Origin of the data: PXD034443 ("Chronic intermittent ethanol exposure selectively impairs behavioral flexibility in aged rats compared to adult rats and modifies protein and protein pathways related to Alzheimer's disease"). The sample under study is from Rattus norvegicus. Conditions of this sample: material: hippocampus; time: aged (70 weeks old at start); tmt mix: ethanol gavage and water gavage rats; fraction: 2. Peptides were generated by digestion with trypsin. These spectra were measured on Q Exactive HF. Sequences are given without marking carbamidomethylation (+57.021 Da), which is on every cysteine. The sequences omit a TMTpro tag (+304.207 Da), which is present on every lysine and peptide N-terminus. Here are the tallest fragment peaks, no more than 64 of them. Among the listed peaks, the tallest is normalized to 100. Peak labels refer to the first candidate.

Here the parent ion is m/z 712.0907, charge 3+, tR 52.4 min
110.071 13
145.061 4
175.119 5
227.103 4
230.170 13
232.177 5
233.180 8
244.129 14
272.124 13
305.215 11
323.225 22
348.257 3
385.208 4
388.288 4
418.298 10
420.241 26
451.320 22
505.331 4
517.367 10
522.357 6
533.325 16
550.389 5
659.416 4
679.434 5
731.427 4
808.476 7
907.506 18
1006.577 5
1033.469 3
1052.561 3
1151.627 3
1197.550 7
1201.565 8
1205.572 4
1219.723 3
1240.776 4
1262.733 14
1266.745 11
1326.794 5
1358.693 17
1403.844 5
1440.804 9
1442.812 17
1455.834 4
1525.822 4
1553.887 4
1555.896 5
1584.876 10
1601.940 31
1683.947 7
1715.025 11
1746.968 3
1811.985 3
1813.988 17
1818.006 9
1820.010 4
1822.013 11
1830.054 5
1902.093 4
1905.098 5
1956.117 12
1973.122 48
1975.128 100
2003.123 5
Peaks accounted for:
| m/z | ion |
|---|---|
| 451.320 | y1 +K |
| 550.389 | y2 +V |
| 679.434 | y3 +E |
| 808.476 | y4 +E |
| 1240.776 | y5 +K |
| 1403.844 | y6 +Y |
| 1601.940 | y8 +PT |
| 1715.025 | y9 +I |
| 420.241 | b1 +D |
| 533.325 | b2 +I |
| 731.427 | b4 +PT |
| 1326.794 | b6 +YK |
| 1455.834 | b7 +E |
| 1584.876 | b8 +E |
| 1683.947 | b9 +V |
| 505.331 | a2 |
| 1052.561 | internal PTYKEE |
| 305.215 | tag ion |
Peptide: DIPTYKEEVK (prob. 99%)
Theoretical neutral mass: 2133.2503 Da | Precursor error: -0.0 ppm | Bonds covered: 8 of 9 | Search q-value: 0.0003 | Observed mass: 2133.250 Da | Residues the ladder does not order: P3-T4